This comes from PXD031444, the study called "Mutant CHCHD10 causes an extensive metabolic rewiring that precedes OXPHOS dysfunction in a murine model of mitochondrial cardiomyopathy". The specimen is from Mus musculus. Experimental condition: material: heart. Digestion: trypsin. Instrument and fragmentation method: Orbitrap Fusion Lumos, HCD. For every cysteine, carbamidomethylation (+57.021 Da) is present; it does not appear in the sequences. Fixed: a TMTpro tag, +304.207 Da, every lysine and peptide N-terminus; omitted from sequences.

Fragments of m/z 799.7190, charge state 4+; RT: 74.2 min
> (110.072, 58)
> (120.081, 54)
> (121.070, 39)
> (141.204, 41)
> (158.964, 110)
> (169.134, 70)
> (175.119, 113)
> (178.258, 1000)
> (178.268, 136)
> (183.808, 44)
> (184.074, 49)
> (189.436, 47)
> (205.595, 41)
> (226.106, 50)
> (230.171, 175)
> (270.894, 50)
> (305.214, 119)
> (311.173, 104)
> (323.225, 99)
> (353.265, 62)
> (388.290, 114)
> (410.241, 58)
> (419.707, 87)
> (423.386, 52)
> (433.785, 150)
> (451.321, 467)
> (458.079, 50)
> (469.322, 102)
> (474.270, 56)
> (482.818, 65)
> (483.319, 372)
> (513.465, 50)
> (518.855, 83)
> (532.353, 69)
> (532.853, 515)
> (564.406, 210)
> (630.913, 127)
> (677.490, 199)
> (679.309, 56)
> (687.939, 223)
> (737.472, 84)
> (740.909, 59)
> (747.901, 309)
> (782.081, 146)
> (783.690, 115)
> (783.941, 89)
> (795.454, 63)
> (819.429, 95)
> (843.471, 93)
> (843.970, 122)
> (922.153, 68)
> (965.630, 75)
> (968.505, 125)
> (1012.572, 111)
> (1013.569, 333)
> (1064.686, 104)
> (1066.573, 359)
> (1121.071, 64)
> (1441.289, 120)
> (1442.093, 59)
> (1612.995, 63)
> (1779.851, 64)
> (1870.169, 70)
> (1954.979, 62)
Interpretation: KEVVPVNVLDAQEEMKEVAR (confidence 90%)
Theoretical neutral mass: 3194.8155 Da
Error: +9.8 ppm
Bond coverage: 9 of 19
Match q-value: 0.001
Protein: Bifunctional glutamate/proline--tRNA ligase (Eprs1, Q8CGC7)
Protein positions: 513-532
Taxon: Mus musculus
Precursor neutral mass: 3194.847 Da
Residues whose order the peaks leave open: K1-E2, P5-V6, L9-D10, A11-K16, E17-A19
Peak annotations: y1 (175.119), y4 (474.270), y10++ (747.901), y14++ (968.505), y16++ (1066.573), b2++ (433.785), b3 (965.630), b3++ (483.319), b4 (1064.686), b4++ (532.853), b6++ (630.913), b7++ (687.939), b8++ (737.472), p-NH3++++ (795.454), PVN internal (311.173), VPVN internal (410.241), tag ion (305.214)